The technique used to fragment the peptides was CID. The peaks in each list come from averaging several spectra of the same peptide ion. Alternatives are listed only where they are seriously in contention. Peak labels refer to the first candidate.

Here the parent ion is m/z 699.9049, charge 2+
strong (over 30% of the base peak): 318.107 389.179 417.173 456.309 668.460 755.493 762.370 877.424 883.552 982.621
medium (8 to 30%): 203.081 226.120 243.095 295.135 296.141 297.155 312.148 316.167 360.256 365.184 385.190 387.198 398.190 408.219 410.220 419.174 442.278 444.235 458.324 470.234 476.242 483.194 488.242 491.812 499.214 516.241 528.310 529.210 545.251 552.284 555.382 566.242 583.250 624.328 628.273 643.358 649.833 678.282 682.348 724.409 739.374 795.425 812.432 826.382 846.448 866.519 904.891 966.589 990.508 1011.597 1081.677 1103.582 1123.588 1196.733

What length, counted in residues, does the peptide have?
The peptide has 13 residues.

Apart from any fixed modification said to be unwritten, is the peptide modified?
No, nothing to report.

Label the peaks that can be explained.
203.081,b2
318.107,b3
389.179,a4
417.173,b4
442.278,y8(2+)
456.309,y4
488.242,a5
491.812,y9(2+)
516.241,b5
555.382,y5
668.460,y6
755.493,y7
826.382,b8-H2O
866.519,y8-NH3
883.552,y8
982.621,y9
1081.677,y10
1196.733,y11

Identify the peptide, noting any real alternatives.
MADVVQSLVPLVK
ID confidence: 0.99

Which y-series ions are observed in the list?
y4, y5, y6, y7, y8, y9, y10 and y11.

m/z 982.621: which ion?
The peak at m/z 982.621 belongs to y9, i.e. the last 9 residues (VQSLVPLVK), charge 1+.